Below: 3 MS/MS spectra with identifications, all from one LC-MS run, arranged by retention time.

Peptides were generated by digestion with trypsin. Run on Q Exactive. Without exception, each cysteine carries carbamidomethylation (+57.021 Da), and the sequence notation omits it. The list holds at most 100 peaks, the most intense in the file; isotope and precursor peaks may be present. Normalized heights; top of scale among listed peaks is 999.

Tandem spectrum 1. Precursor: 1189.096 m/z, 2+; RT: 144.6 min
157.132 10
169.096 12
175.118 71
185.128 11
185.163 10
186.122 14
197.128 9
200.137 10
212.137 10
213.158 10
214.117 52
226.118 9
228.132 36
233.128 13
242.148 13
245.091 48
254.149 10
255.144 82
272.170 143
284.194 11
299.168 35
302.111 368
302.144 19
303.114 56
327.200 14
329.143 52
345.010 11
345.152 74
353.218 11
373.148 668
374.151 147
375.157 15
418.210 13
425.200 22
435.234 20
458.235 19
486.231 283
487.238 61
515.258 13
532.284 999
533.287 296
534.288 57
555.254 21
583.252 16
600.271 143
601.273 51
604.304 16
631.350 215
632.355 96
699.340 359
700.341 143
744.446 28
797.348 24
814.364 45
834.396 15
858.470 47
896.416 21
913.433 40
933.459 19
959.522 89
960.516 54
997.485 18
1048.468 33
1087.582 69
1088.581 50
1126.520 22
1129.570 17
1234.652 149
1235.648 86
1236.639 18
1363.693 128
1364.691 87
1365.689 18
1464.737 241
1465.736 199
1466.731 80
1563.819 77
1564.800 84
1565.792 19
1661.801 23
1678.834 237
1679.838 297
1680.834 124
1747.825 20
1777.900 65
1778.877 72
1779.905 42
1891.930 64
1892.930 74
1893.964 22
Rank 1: FD(-h2o)GALNVDVTEFQTNLVPYPR
Match confidence: 0.90
Fragment matches: int(AL-CO) at 157.132, y1 at 175.118, int(AL) at 185.128, int(LV-CO) at 185.163, int(NV-CO) at 186.122, int(VP) at 197.128, int(LN-CO) at 200.137, int(LV) at 213.158, int(NV) at 214.117, int(LN) at 228.132, int(GAL) at 242.148, b2 at 245.091, y2-NH3 at 255.144, y2 at 272.170, int(ALN) at 299.168, b3 at 302.111, b3 isotope at 303.114, int(LNV) at 327.200, int(NVD) at 329.143, a4 at 345.152, b4 at 373.148, b4 isotope at 374.151, b4 2nd isotope at 375.157, y3-NH3 at 418.210, y3 at 435.234, a5 at 458.235, b5 at 486.231, b5 isotope at 487.238, y4-NH3 at 515.258, y4 at 532.284, y4 isotope at 533.287, y4 2nd isotope at 534.288, b6-NH3 at 583.252, b6 at 600.271, b6 isotope at 601.273, y5 at 631.350, y5 isotope at 632.355, b7 at 699.340, b7 isotope at 700.341, b8-NH3 at 797.348, b8 at 814.364, y7 at 858.470, b9-NH3 at 896.416, b9 at 913.433, y8 at 959.522, y8 isotope at 960.516, y9 at 1087.582, y9 isotope at 1088.581, y10 at 1234.652, y10 isotope at 1235.648, y11 at 1363.693, y11 isotope at 1364.691, y11 2nd isotope at 1365.689, y12 at 1464.737, y12 isotope at 1465.736, y12 2nd isotope at 1466.731, y13 at 1563.819, y14-NH3 at 1661.801, y14 at 1678.834, y14 isotope at 1679.838, y14 2nd isotope at 1680.834, y15 at 1777.900, y16 at 1891.930, y16 isotope at 1892.930

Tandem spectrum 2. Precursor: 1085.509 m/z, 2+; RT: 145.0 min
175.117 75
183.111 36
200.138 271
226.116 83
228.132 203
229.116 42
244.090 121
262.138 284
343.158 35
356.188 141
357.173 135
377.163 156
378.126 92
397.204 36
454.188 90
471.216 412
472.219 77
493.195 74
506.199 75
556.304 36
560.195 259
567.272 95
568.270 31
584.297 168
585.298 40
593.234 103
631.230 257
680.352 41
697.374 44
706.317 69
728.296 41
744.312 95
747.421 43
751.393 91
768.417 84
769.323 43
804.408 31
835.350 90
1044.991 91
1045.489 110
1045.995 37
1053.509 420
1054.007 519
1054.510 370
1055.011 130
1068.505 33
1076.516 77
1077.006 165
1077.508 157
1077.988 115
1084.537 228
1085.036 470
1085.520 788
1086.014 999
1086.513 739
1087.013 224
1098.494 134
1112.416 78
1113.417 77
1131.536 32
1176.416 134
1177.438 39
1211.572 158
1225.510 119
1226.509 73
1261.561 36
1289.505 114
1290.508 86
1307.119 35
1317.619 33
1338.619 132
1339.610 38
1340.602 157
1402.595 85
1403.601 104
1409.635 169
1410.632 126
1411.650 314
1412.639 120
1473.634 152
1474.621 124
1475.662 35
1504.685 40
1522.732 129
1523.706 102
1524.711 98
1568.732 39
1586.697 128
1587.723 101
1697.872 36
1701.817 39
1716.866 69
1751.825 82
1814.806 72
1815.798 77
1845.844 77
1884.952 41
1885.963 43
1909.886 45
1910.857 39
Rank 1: NLQDIIAILGM(ox)DELSEDDK with a sodium ion in place of a proton (+21.982 Da); the site is not settled
Match confidence: 0.90
Fragment matches: a2 at 200.138, b2 at 228.132, y2 at 262.138, b3 at 356.188, int(LQD) at 357.173, y3 at 377.163, b4-NH3 at 454.188, b4 at 471.216, b4 isotope at 472.219, y4 at 506.199, a5 at 556.304, y9++ at 560.195, b5-NH3 at 567.272, b5 at 584.297, b5 isotope at 585.298, y5 at 593.234, b6-NH3 at 680.352, b6 at 697.374, y6 at 706.317, b7-NH3 at 751.393, b7 at 768.417, y7 at 835.350, p-CH4SO++ at 1053.509, p-CH4SO++ isotope at 1054.007, p-CH4SO++ 2nd isotope at 1054.510, p-CH4SO++ 3rd isotope at 1055.011, y10 at 1176.416, y11-CH4SO at 1225.510, y11-CH4SO isotope at 1226.509, y11 at 1289.505, y11 isotope at 1290.508, b12-H2O at 1317.619, y12 at 1402.595, y12 isotope at 1403.601, y13 at 1473.634, y14 at 1586.697, y16 at 1814.806, y16 isotope at 1815.798

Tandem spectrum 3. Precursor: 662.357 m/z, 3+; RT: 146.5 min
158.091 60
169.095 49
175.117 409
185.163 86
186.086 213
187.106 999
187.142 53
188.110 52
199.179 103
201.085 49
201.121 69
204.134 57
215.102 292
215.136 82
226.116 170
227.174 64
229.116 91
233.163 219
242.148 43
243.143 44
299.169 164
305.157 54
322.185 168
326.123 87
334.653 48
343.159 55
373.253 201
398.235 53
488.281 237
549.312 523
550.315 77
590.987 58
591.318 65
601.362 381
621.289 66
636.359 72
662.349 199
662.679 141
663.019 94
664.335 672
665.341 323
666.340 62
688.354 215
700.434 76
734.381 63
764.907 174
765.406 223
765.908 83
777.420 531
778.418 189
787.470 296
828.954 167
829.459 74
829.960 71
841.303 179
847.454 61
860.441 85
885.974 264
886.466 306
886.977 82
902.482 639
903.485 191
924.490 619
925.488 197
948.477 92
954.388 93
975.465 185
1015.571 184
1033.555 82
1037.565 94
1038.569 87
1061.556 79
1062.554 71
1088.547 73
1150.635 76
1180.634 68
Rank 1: DVNKQEVLLFIDNIFR, carrying a sodium ion in place of a proton (+21.982 Da) at an undetermined site
Match confidence: 0.90
Fragment matches: y1-NH3 at 158.091, y1 at 175.117, a2 at 187.106, a2 isotope at 188.110, int(LL-CO) at 199.179, int(ID-CO) at 201.121, b2 at 215.102, int(LL) at 227.174, int(ID) at 229.116, int(NK) at 243.143, y2-NH3 at 305.157, y2 at 322.185, int(IDN) at 343.159, y4 at 549.312, y4 isotope at 550.315, y14+++ at 590.987, y14+++ isotope at 591.318, p+++ at 662.349, p+++ isotope at 662.679, p+++ 2nd isotope at 663.019, y5 at 664.335, y5 isotope at 665.341, y5 2nd isotope at 666.340, y12++ at 764.907, y12++ isotope at 765.406, y12++ 2nd isotope at 765.908, y6 at 777.420, y6 isotope at 778.418, y13++ at 828.954, y13++ isotope at 829.459, y13++ 2nd isotope at 829.960, y14++ at 885.974, y7 at 924.490, y7 isotope at 925.488, b8 at 948.477, a9 at 1033.555, y8 at 1037.565, y8 isotope at 1038.569, b9 at 1061.556, b9 isotope at 1062.554